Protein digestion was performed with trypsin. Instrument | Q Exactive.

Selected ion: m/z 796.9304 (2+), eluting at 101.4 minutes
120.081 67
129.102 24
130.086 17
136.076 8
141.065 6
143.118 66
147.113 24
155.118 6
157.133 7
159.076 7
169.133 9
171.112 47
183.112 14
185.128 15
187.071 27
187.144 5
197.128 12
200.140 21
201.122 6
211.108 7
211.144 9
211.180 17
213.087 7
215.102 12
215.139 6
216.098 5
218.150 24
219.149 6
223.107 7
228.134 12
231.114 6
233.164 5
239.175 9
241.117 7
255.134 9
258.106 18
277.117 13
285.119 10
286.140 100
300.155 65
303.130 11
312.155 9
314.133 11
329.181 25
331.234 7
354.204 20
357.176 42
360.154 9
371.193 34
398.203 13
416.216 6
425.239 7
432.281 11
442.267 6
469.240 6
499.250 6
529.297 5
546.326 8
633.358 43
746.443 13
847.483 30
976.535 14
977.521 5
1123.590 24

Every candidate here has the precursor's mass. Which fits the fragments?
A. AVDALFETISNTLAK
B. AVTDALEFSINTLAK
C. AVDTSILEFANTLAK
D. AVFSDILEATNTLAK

A, peptide AVDALFETISNTLAK. b and y ions with a match: 13 for A, 7 for B, 7 for C and 6 for D.

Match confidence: 99%
Assigned peaks: 120.081 immonium F | 129.102 y(1)-H2O | 130.086 y(1)-NH3 | 143.118 a(2) | 147.113 y(1) | 157.133 AL-CO internal | 159.076 DA-CO internal | 171.112 b(2) | 185.128 AL internal | 187.071 DA internal | 187.144 TI-CO internal | 197.128 TI-H2O internal | 200.140 y(2)-H2O | 201.122 y(2)-NH3 | 215.102 VD internal | 215.139 TI internal | 216.098 NT internal | 218.150 y(2) | 277.117 FE internal | 285.119 SNT-H2O internal | 286.140 b(3) | 300.155 DAL internal | 303.130 SNT internal | 329.181 a(4) | 331.234 y(3) | 357.176 b(4) | 416.216 TISN internal | 432.281 y(4) | 529.297 y(5)-NH3 | 546.326 y(5) | 633.358 y(6) | 746.443 y(7) | 847.483 y(8) | 976.535 y(9) | 1123.590 y(10)